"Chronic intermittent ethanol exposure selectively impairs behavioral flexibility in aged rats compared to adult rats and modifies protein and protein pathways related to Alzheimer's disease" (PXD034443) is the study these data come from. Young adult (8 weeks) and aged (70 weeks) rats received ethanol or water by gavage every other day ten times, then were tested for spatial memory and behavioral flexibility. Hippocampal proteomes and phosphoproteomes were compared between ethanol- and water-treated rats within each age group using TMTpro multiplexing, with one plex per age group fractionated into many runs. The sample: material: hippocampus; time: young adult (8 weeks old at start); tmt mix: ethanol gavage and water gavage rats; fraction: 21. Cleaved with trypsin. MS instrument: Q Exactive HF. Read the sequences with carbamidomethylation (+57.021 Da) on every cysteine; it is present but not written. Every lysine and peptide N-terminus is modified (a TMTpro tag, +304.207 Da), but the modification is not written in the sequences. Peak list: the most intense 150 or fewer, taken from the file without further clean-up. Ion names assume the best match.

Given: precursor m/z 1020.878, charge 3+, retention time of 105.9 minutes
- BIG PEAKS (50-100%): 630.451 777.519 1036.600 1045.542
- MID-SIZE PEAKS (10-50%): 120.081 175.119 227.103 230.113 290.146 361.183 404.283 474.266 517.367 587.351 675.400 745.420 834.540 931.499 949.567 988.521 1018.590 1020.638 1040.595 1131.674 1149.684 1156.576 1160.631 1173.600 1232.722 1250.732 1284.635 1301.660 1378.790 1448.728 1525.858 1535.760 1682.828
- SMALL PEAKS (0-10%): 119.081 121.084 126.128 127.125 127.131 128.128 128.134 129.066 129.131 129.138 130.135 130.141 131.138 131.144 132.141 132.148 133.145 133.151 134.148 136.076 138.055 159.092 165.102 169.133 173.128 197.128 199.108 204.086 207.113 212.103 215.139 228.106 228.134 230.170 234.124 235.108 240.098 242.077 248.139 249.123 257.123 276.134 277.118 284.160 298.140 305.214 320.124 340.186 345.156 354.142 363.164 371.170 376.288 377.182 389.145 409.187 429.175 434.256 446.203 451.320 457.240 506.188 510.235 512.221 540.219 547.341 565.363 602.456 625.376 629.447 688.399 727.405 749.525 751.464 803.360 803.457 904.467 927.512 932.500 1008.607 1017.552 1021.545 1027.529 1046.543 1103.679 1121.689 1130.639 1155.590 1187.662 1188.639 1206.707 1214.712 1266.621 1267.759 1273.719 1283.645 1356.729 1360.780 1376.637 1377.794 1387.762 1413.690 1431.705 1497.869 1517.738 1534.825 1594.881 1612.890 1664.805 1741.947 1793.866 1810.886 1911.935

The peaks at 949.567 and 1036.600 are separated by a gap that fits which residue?
The observed gap, 87.033, agrees with the residue mass of serine (S), 87.032.

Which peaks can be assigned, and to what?
m/z 120.081: imm F
m/z 121.084: imm F+i
m/z 126.128: tag reporter
m/z 127.125: tag reporter
m/z 127.131: tag reporter
m/z 128.128: tag reporter
m/z 128.134: tag reporter
m/z 129.131: tag reporter
m/z 129.138: tag reporter
m/z 130.135: tag reporter
m/z 130.141: tag reporter
m/z 131.138: tag reporter
m/z 131.144: tag reporter
m/z 132.141: tag reporter
m/z 132.148: tag reporter
m/z 133.145: tag reporter
m/z 133.151: tag reporter
m/z 134.148: tag reporter
m/z 159.092: imm W
m/z 175.119: y_1
m/z 197.128: int. IT-18
m/z 207.113: int. FS-28
m/z 212.103: int. TQ-18
m/z 215.139: int. IT
m/z 230.113: int. TQ
m/z 235.108: int. FS
m/z 248.139: int. QF-28
m/z 257.123: int. QQ
m/z 276.134: int. QF
m/z 290.146: y_2
m/z 305.214: tag ion
m/z 320.124: int. FGD
m/z 345.156: int. WGT
m/z 361.183: y_3
m/z 363.164: int. QFS
m/z 371.170: int. QQGG
m/z 376.288: a_1
m/z 377.182: int. TQF
m/z 404.283: b_1
m/z 457.240: y_4-17
m/z 474.266: y_4
m/z 510.235: int. QFSF
m/z 517.367: b_2
m/z 587.351: y_5
m/z 602.456: a_3
m/z 630.451: b_3
m/z 688.399: y_6
m/z 727.405: y_7-18
m/z 745.420: y_7
m/z 749.525: a_4
m/z 777.519: b_4
m/z 834.540: b_5
m/z 931.499: y_8
m/z 932.500: y_8+i
m/z 949.567: b_6
m/z 988.521: y_9
m/z 1008.607: a_7
m/z 1018.590: b_7-18
m/z 1027.529: y_10-18
m/z 1036.600: b_7
m/z 1045.542: y_10
m/z 1046.543: y_10+i
m/z 1121.689: a_8
m/z 1131.674: b_8-18
m/z 1149.684: b_8
m/z 1155.590: y_11-18
m/z 1156.576: y_11-17
m/z 1173.600: y_11
m/z 1232.722: b_9-18
m/z 1250.732: b_9
m/z 1283.645: y_12-18
m/z 1284.635: y_12-17
m/z 1301.660: y_12
m/z 1360.780: b_10-18
m/z 1378.790: b_10
m/z 1431.705: y_13-17
m/z 1448.728: y_13
m/z 1497.869: a_11
m/z 1517.738: y_14-18
m/z 1525.858: b_11
m/z 1535.760: y_14
m/z 1594.881: b_12-18
m/z 1612.890: b_12
m/z 1664.805: y_15-18
m/z 1682.828: y_15
m/z 1741.947: b_13-18
m/z 1810.886: y_16
m/z 1911.935: y_17

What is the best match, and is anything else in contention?
VLLFGDSITQFSFQQGGWGTLLADR
How sure: 0.99

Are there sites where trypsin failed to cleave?
The peptide contains none.

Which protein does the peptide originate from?
Isoamyl acetate-hydrolyzing esterase 1 homolog (Iah1, Q711G3), residues 18 to 42.